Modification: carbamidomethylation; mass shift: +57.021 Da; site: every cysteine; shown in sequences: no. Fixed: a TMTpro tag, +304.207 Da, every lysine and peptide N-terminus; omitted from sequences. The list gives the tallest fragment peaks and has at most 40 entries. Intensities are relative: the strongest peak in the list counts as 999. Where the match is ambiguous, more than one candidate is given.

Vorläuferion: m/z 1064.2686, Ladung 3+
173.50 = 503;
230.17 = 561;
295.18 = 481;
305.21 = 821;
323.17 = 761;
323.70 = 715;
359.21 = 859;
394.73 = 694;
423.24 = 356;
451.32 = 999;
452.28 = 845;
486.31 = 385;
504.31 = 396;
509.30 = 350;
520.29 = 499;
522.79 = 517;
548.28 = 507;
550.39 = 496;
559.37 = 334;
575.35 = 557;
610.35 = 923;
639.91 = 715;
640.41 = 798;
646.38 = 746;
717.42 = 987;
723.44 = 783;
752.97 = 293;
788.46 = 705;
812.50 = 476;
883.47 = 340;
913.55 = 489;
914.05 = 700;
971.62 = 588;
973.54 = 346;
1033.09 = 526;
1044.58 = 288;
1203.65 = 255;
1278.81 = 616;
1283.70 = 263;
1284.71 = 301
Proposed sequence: GAAAAAAGQAGTVPPGAPGAPPLPGM(ox)AIVK [0.90]
Formula: C130[13C]14H238N34[15N]4O40S
Theoretical neutral mass: 3189.7829 Da
Precursor error: +0.3 ppm
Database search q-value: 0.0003
Precursor neutral mass: 3189.784 Da
Peak identities:
305.21,whole tag
323.17,internal-PPGA
451.32,y1
504.31,b3
550.39,y2
575.35,b4
646.38,b5
717.42,b6
788.46,b7
971.62,y7-CH4SO
973.54,b9
1044.58,b10
1278.81,y10-CH4SO
1283.70,b13-H2O
1284.71,b13-H2O 13C

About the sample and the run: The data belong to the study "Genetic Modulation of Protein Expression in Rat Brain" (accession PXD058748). The sample analysed here came from Rattus norvegicus. Recorded for this sample: material: whole brain. Digestion enzyme: trypsin. Spectra were recorded on Orbitrap Fusion using HCD fragmentation.